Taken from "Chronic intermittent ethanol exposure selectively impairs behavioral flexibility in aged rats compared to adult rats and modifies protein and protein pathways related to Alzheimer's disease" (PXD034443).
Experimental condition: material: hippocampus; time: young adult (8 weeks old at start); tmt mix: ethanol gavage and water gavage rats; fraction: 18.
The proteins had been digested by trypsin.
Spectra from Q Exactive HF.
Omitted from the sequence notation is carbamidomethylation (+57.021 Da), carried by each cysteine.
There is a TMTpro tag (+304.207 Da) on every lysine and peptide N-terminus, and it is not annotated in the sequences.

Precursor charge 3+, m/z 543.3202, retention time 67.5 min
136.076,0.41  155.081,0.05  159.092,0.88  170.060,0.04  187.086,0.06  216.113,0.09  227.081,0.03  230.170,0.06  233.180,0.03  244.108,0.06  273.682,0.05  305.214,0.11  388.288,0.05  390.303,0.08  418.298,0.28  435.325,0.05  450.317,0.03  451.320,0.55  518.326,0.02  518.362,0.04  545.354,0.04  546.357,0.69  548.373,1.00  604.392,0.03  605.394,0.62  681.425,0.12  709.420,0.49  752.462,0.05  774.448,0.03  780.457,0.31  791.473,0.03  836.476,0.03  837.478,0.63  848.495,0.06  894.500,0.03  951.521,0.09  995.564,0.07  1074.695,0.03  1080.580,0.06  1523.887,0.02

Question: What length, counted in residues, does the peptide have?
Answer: 9 residues.

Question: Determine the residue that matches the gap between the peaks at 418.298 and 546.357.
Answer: The step is 128.059; glutamine (Q) has residue mass 128.059 and matches it.

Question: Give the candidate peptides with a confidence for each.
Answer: LQYAGWGPK
P(correct): 99%
Runners-up: none

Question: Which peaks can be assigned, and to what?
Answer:
451.320	y1
548.373	y2
605.394	y3
791.473	y4
848.495	y5
418.298	b1
546.357	b2
709.420	b3
780.457	b4
837.478	b5
1080.580	b7
774.448	y4-17
390.303	a1
518.362	a2
681.425	a3
752.462	a4
155.081	int(GP)
216.113	int(GW-28)
244.108	int(GW)
136.076	immonium Y
159.092	immonium W
305.214	whole tag

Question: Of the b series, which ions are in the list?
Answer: b1, b2, b3, b4, b5 and b7.

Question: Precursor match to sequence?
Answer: Since the calculated m/z is 543.3199, the error works out to +0.5 ppm.

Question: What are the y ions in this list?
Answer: y1, y2, y3, y4 and y5.